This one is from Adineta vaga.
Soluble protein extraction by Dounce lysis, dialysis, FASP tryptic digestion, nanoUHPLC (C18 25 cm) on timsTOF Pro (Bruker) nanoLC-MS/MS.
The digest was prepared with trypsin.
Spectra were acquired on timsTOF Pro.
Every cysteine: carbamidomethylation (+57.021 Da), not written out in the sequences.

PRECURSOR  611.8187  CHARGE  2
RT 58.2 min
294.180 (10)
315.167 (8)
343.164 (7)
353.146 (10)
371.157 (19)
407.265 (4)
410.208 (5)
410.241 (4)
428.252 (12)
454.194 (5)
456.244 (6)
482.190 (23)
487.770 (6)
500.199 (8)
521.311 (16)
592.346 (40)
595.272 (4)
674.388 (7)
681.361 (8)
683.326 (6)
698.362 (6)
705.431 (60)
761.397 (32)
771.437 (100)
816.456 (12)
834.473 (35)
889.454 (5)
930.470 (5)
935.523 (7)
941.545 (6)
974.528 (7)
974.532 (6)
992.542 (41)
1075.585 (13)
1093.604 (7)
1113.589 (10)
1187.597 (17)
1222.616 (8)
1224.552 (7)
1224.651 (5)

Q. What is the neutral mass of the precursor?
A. Mass (neutral) 1221.623 Da, computed as (m/z − 1.00728) × 2.

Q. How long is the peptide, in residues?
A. It contains 11 residues.

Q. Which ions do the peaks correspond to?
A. {"705.431": "y6", "992.542": "y9", "592.346": "y5", "834.473": "y7", "371.157": "b4-H2O", "521.311": "y4", "1075.585": "y10-H2O", "816.456": "y7-H2O", "294.180": "y2", "500.199": "b5-H2O", "935.523": "y8", "974.532": "y9-H2O", "487.770": "y9-H2O²⁺", "407.265": "y3"}

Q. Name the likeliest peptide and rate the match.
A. ETGTELANIFK
Reliability: 0.99
Other possibilities: none found

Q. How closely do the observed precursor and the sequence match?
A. Error in ppm: -1.0 (calculated m/z 611.8193).

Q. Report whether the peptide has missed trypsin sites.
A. None.

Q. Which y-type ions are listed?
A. y2, y3, y4, y5, y6, y7, y8 and y9.